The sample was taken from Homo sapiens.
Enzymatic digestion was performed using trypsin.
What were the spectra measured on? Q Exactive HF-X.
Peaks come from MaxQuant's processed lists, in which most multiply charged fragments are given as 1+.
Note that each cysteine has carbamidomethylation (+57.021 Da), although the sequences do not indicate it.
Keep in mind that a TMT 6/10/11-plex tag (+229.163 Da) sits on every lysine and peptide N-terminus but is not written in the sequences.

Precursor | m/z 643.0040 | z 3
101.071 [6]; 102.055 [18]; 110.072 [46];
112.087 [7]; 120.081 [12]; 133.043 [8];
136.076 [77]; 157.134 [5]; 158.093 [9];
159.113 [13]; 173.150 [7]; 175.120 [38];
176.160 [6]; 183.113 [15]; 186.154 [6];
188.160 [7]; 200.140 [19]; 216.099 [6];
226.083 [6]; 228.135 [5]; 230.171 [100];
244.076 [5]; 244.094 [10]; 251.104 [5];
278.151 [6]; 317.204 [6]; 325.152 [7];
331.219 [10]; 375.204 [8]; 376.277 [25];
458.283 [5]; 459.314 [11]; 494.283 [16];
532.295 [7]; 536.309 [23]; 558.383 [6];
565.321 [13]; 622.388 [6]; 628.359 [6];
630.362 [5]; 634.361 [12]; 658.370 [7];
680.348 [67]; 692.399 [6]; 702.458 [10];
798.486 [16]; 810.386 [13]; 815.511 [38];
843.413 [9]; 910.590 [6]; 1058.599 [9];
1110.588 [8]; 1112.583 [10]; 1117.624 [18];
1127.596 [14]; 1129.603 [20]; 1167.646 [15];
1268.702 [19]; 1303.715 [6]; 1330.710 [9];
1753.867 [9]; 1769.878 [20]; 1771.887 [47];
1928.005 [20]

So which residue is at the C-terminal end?
Arginine (R).

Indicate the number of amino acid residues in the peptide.
12 residues.

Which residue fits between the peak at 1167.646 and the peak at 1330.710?
The spacing of 163.064 matches tyrosine (Y), whose residue mass is 163.063.

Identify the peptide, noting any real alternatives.
1. SSQYDKYFTSSR	0.99

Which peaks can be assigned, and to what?
230.171 -> whole tag | 136.076 -> immonium Y | 175.120 -> y1 | 1117.624 -> y7 | 1167.646 -> b6 | 810.386 -> b5 | 120.081 -> immonium F | 1330.710 -> b7 | 158.093 -> y1-17 | 112.087 -> immonium R-17 | 532.295 -> b3 | 101.071 -> immonium Q | 317.204 -> b1

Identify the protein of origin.
TBC1 domain family member 2B (TBC1D2B, Q9UPU7), residues 374 to 385.

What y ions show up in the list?
y1 and y7.